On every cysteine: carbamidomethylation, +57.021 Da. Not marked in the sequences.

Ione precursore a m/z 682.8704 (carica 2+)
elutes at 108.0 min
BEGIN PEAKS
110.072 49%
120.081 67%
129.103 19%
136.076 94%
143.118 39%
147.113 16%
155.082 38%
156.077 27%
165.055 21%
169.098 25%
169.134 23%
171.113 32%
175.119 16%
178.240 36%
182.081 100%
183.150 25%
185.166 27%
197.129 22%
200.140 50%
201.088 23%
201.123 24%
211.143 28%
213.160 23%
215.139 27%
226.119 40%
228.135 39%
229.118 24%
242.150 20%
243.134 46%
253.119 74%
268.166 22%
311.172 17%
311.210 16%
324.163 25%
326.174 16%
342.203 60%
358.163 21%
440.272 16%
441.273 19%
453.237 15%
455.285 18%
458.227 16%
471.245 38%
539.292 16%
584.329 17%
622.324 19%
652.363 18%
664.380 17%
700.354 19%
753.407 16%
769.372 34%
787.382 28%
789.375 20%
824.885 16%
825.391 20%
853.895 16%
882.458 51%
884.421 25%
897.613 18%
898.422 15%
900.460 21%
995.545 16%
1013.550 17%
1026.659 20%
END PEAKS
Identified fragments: immonium Y 136.076; y1 182.081; a2 200.140; b2 228.135; y2 253.119; b3-H2O 311.172; b4 458.227; b6 700.354; b7-H2O 769.372; b7 787.382; b8-H2O 882.458; b8 900.460; b9-H2O 995.545; b9 1013.550
Sequence: NLTELESILVAY
ID confidence: confident, 99%
Other candidates: nothing close
Modifications: none
Elemental formula: C62H101N13O21
Monoisotopic mass: 1363.7235 Da
Error: +2.0 ppm
Explained intensity: 31%
Cleavages seen: 8 of 11
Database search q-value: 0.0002
Measured neutral mass: 1363.726 Da
Residues whose order the peaks leave open: N1-L2, T3-E4, L5-E6

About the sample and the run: Sample species: Moorella thermoacetica ATCC 39073. Recorded for this sample: strain: ATCC 39073. Proteolytic enzyme: trypsin. Measured on Orbitrap Fusion Lumos (HCD).